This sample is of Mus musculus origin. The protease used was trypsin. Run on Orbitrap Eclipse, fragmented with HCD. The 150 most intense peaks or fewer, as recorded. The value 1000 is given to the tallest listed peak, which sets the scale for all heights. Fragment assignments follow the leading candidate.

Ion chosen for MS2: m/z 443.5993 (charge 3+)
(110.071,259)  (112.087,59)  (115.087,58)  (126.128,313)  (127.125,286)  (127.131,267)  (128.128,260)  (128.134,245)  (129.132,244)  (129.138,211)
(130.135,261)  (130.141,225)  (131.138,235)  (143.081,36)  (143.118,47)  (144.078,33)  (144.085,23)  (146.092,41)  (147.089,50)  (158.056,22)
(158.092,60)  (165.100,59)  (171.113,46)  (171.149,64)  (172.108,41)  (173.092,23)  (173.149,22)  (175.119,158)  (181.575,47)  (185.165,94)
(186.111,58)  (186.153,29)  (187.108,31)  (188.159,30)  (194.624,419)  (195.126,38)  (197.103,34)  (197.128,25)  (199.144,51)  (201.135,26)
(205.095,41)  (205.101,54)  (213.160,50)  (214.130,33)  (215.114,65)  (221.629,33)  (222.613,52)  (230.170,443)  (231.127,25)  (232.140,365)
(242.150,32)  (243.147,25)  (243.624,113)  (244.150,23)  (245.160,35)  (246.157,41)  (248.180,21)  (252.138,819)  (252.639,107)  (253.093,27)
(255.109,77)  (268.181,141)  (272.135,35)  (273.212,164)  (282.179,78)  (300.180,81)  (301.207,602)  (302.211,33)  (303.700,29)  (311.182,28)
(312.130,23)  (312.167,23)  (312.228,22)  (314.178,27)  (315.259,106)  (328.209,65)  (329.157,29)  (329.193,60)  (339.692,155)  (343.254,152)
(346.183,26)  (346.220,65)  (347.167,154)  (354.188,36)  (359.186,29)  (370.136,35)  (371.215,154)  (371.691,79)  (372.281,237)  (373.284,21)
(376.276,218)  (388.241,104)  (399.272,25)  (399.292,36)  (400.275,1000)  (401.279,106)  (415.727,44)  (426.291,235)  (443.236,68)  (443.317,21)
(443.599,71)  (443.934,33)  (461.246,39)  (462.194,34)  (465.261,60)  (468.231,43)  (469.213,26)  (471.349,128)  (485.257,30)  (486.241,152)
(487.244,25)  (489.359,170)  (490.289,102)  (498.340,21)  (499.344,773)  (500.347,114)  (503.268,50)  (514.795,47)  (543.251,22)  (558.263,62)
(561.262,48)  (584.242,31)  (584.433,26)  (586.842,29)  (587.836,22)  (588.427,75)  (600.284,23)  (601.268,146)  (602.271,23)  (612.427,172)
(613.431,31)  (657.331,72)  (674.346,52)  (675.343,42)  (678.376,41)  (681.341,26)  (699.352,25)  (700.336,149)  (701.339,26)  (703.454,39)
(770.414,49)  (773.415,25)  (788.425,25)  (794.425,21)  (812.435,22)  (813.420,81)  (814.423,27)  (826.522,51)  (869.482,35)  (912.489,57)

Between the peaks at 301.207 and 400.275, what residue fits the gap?
The distance between the peaks is 99.068, which fits the residue mass of valine (V), 99.068.

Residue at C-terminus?
Residue: arginine (R).

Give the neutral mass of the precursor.
Take the m/z, subtract 1.00728, multiply what remains by 3, and you get 1327.776 Da.

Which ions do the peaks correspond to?
175.12: y1+ +R, 232.14: y2+ +G, 388.24: y3+ +R, 194.62: y3++, 503.27: y4+ +D, 252.14: y4++, 359.19: y6++ +VD, 415.73: y7++ +I, 465.26: y8++ +V, 514.80: y9++ +V, 301.21: b1+ +[TMT6plex]-A, 400.28: b2+ +V, 499.34: b3+ +V, 612.43: b4+ +I, 826.52: b6+ +VD, 158.09: y1-NH3+, 214.13: y2-H2O+, 215.11: y2-NH3+, 371.22: y3-NH3+, 186.11: y3-NH3++, 485.26: y4-H2O+, 486.24: y4-NH3+, 243.62: y4-NH3++, 600.28: y5-H2O+, 601.27: y5-NH3+, 699.35: y6-H2O+, 700.34: y6-NH3+, 812.44: y7-H2O+, 813.42: y7-NH3+, 912.49: y8-NH3+, 273.21: a1+, 372.28: a2+, 471.35: a3+, 584.43: a4+, 443.60: precursor+++, 171.15: internal VV-CO, 185.17: internal VI-CO, 199.14: internal VV, 213.16: internal VI, 272.14: internal DR, 312.23: internal VVI, 329.16: internal DRG, 112.09: Imm-R-NH3, 230.17: intact tag, 126.13: reporter ion, 127.13: reporter ion, 127.13: reporter ion, 128.13: reporter ion, 128.13: reporter ion, 129.13: reporter ion, 129.14: reporter ion, 130.14: reporter ion, 130.14: reporter ion, 131.14: reporter ion, 195.13: y3++ 13C, 252.64: y4++ 13C, 302.21: b1+ 13C, 373.28: a2+ 13C, 401.28: b2+ 13C, 443.93: precursor+++ 13C, 487.24: y4-NH3+ 13C, 500.35: b3+ 13C, 602.27: y5-NH3+ 13C, 613.43: b4+ 13C, 701.34: y6-NH3+ 13C, 814.42: y7-NH3+ 13C

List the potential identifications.
[TMT6plex]-AVVIVDDRGR, probability 0.99

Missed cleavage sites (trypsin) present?
The missed-cleavage count is 1, with no cut after R8.

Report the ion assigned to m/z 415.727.
The identity of the m/z 415.727 peak is y7++: the last 7 residues (IVDDRGR), charge 2+.

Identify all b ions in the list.
b1, b2, b3, b4 and b6.